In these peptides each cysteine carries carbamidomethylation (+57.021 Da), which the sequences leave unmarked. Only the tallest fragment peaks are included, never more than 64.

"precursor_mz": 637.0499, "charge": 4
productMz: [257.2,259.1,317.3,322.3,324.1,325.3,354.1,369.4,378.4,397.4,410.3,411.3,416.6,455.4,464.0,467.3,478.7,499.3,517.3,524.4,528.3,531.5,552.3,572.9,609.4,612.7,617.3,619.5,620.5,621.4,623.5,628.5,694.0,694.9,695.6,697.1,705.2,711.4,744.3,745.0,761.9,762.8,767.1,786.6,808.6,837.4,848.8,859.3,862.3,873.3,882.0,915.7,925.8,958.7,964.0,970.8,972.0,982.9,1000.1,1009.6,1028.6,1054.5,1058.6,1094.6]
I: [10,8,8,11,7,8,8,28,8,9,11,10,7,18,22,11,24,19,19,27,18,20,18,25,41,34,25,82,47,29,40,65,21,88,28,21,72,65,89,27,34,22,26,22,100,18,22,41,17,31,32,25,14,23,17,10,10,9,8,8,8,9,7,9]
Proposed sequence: EDAVWDLTQVFADFAEGDFHPK[+8.0142]
Match confidence: strong, 90%
Modified residues: a heavy SILAC label on K22; Calculated mass: 2544.1689 Da; Precursor error: +0.6 ppm; Bond coverage: 8 of 21; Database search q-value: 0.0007; Protein match: Uncharacterized protein SAV0968 (SAV0968, Q99VC2); Species: Staphylococcus aureus; Measured neutral mass: 2544.170 Da; Order not shown by the fragments: E1-V4, W5-D6, F11-D13, F14-A15, E16-K22
Peak identities: 837.4 (y7), 528.3 (y9²⁺), 694.9 (y12²⁺), 808.6 (y14²⁺), 859.3 (y15²⁺), 915.7 (y16²⁺), 711.4 (y18³⁺), 1058.6 (b9), 744.3 (y13²⁺ or y19³⁺)

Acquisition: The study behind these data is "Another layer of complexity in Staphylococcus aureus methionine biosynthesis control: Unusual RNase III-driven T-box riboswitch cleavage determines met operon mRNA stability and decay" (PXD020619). The specimen is from Staphylococcus aureus subsp. aureus str. Newman. Sample details: strain: Newman; material: cells; medium: chemically defined medium without methionine; treatment: methionine addition after methionine deprivation; dose: 10 mM methionine. Enzymatic digestion was performed using trypsin. Fragment masses are of low resolution, good to about 0.5 m/z.